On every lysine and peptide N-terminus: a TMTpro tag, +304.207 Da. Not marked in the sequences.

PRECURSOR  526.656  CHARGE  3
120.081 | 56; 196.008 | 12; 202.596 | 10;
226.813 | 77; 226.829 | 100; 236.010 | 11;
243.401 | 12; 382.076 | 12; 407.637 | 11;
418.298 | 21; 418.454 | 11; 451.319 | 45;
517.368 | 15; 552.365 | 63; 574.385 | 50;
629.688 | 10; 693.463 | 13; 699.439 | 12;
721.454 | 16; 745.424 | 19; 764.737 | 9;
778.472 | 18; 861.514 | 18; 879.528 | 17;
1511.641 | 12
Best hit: LVGFGTFTK (0.99)
Molecular formula: C63[13C]14H122N12[15N]4O18; Intensity explained: 53%; Source protein: Putative DNA-binding protein HU-beta (Bd3382, Q6MI01); Position in protein: 44-52; Observed mass: 1576.946 Da; Residues the ladder does not order: none
Fragment matches:
- 451.319: y(1)
- 552.365: y(2)
- 699.439: y(3)
- 418.298: b(1)
- 517.368: b(2)
- 574.385: b(3)
- 721.454: b(4)
- 778.472: b(5)
- 879.528: b(6)
- 861.514: b(6)-18
- 693.463: a(4)
- 120.081: immonium F

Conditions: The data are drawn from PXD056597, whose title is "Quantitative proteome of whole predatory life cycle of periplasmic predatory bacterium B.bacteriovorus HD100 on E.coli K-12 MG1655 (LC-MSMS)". Sample organism: Bdellovibrio bacteriovorus HD100. Sample details: strain: HD100 and K-12 MG1655; material: cell pellet; genotype: wild type; medium: Ca/HEPES buffer. Enzyme used for proteolysis: trypsin. The peptides were measured on Orbitrap Fusion Lumos.